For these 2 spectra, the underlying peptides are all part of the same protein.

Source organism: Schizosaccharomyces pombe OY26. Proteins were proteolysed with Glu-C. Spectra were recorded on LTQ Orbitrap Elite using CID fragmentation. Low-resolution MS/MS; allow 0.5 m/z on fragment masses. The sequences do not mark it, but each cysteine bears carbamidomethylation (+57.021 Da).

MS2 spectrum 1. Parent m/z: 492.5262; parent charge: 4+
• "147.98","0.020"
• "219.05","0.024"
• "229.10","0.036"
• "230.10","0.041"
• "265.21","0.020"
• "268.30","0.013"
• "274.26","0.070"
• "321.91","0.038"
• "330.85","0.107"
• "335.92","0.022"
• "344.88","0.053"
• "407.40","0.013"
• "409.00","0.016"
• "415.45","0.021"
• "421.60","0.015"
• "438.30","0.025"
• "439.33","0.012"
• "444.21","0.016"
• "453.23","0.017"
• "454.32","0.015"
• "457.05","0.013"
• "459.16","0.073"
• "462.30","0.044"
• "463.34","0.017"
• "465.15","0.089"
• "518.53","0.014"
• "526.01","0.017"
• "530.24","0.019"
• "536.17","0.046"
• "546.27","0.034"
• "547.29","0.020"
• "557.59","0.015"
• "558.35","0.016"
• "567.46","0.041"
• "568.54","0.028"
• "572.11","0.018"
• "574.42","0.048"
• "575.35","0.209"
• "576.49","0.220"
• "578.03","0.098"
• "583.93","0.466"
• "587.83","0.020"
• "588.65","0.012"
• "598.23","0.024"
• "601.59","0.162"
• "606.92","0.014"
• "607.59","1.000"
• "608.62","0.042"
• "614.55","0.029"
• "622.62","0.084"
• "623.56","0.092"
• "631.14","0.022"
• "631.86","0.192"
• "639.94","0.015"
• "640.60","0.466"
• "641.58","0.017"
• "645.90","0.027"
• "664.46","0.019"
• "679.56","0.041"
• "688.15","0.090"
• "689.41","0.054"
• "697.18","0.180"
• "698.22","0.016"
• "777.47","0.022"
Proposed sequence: ARFSILQTQLRHTPVAE (confident)
Explained peaks:
m/z 219.05: y2
m/z 462.30: b4
m/z 463.34: b4 isotope
m/z 465.15: y12+++
m/z 575.35: b5
m/z 576.49: y10++
m/z 583.93: b15+++
m/z 607.59: b16+++
m/z 640.60: y11++
m/z 688.15: y12-H2O++ or b6
m/z 697.18: y12++

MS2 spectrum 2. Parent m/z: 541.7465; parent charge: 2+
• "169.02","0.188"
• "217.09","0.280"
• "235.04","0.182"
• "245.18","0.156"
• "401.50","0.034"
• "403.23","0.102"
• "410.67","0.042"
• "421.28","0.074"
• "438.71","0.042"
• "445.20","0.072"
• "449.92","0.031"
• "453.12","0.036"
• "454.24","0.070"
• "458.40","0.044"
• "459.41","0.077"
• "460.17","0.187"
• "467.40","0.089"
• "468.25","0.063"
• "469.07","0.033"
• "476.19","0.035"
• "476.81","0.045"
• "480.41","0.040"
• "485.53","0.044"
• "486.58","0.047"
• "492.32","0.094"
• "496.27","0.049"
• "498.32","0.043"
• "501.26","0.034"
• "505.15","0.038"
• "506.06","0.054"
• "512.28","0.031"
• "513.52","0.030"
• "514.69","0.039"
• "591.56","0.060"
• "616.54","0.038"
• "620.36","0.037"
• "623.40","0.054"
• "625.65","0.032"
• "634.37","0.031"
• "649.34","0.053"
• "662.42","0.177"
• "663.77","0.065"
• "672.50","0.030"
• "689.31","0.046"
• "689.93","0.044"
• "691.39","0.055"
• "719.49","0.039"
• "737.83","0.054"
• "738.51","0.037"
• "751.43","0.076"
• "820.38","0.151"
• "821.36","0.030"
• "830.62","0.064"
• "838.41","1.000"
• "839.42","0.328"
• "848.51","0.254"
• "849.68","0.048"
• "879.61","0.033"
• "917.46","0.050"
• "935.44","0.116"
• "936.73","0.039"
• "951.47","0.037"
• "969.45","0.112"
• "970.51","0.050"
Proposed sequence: IMSKMAGESE (confident)
Explained peaks:
m/z 217.09: y2-H2O or a2
m/z 235.04: y2
m/z 245.18: b2
m/z 403.23: y4-H2O
m/z 421.28: y4
m/z 460.17: b4
m/z 492.32: y5
m/z 634.37: a6
m/z 662.42: b6
m/z 691.39: a7
m/z 719.49: b7
m/z 751.43: y7
m/z 820.38: y8-H2O
m/z 838.41: y8
m/z 839.42: y8 isotope
m/z 848.51: b8
m/z 849.68: b8 isotope
m/z 917.46: b9-H2O
m/z 935.44: b9
m/z 951.47: y9-H2O
m/z 969.45: y9
m/z 970.51: y9 isotope

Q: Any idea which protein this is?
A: Cell division cycle protein 48 (cdc48, Q9P3A7).

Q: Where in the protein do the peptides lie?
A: IMSKMAGESE (294-303), ARFSILQTQLRHTPVAE (671-687).

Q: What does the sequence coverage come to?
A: 27/815 residues (3%).